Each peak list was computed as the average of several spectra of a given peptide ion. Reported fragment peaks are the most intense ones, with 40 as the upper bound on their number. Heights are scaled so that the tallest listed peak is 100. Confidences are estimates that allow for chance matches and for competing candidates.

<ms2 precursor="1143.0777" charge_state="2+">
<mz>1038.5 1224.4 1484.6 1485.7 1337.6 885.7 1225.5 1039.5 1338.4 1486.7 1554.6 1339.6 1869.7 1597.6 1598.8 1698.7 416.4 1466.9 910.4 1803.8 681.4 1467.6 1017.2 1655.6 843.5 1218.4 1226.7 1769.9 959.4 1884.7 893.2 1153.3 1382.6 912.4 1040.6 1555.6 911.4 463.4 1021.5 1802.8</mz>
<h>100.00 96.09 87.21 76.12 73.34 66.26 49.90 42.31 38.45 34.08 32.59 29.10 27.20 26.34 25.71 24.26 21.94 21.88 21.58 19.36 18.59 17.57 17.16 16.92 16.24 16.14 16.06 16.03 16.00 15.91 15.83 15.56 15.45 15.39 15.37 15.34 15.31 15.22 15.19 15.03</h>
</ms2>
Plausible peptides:
* SSILDATIFLADKNDFAAMNK [almost certain]
Modifications: none; Calculated mass: 2284.1409 Da; Matched intensity: 69%; Source protein: RutC family protein YoaB (yoaB, P0AEB7)
Peak annotations: 1038.5 -> y9, 1224.4 -> y11, 1484.6 -> y13, 1485.7 -> y13 iso1, 1337.6 -> y12, 885.7 -> y16++, 1225.5 -> y11 iso1, 1039.5 -> y9 iso1, 1338.4 -> y12 iso1, 1597.6 -> y14, 1698.7 -> y15, 910.4 -> y8, 681.4 -> y6, 1467.6 -> y13-NH3, 1769.9 -> y16, 1884.7 -> y17, 893.2 -> y8-NH3, 1153.3 -> y10, 911.4 -> y8 iso1, 463.4 -> y4, 1021.5 -> y9-NH3

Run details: Organism: Escherichia coli. The experiment used CID for fragmentation. The fragment scans are low resolution (about ±0.5 m/z).